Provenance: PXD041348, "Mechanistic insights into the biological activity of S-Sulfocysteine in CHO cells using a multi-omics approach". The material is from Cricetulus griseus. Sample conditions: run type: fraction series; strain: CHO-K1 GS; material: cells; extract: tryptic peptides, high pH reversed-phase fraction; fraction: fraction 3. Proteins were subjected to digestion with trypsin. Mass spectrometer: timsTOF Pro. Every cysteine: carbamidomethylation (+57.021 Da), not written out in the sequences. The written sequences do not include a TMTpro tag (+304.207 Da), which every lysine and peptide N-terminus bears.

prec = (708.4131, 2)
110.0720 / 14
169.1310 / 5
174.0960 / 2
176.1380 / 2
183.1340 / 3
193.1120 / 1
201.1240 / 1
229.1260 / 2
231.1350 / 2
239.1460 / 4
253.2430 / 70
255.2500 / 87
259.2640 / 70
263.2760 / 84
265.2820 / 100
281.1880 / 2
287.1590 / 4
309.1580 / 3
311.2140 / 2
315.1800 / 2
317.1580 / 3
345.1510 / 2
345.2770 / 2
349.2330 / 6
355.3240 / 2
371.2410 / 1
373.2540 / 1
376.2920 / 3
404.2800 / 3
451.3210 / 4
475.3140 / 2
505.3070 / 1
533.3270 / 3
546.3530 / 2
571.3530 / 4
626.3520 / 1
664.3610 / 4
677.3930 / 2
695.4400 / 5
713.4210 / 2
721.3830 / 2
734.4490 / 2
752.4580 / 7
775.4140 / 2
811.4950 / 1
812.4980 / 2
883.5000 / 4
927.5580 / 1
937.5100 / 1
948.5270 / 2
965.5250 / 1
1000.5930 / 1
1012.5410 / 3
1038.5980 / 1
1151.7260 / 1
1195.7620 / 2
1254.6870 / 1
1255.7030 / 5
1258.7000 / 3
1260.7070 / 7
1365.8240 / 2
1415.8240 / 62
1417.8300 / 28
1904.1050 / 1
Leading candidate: VEMGPFK, toss-up, 55%
Neutral mass: 1414.812 Da
Marked peaks: {"451.32": "y1+", "695.44": "y3+", "752.46": "y4+", "883.50": "y5+", "1012.54": "y6+", "404.28": "b1+", "533.33": "b2+", "664.36": "b3+", "721.38": "b4+", "734.45": "y4-H2O+", "376.29": "a1+", "1415.82": "p+"}